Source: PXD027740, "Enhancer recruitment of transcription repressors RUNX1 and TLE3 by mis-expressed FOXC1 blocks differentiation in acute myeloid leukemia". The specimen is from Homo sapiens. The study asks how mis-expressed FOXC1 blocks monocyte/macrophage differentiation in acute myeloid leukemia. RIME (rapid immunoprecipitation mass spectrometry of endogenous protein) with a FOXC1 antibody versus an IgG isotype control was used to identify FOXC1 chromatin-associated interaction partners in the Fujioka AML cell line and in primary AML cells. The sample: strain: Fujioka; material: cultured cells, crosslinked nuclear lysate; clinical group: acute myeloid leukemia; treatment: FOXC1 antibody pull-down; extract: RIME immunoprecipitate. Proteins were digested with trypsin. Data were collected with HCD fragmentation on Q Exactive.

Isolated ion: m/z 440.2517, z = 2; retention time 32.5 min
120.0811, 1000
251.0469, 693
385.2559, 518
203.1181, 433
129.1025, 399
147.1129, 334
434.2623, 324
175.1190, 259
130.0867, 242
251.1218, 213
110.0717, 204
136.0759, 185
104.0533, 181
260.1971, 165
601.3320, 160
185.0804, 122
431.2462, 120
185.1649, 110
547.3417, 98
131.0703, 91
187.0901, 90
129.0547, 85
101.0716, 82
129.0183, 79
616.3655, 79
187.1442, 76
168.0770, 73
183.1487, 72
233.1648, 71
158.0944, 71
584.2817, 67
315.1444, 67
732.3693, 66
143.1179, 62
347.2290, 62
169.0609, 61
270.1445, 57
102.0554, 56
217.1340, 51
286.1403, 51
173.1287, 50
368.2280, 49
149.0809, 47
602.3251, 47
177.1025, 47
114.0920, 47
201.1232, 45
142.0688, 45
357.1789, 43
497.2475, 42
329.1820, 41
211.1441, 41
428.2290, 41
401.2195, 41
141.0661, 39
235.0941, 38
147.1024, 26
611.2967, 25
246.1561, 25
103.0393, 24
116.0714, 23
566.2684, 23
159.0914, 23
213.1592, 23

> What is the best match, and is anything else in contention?
QGFISSLK (0.99)

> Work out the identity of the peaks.
y1 (147.1129), y2 (260.1971), y3 (347.2290), y4 (434.2623), y5 (547.3417), y1-H2O (129.1025), y1-NH3 (130.0867), b2-H2O (168.0770), b2-NH3 (169.0609), b3-H2O (315.1444), b4-H2O (428.2290), a1 (101.0716), a2 (158.0944), precursor-H2O(2+) (431.2462), imm F (120.0811)

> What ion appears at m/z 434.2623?
For m/z 434.2623, the assignment is y4: the last 4 residues (SSLK), charge 1+.

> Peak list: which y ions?
y1, y2, y3, y4 and y5.

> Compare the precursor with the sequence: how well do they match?
The calculated m/z is 440.2504, so the error is +3.0 ppm.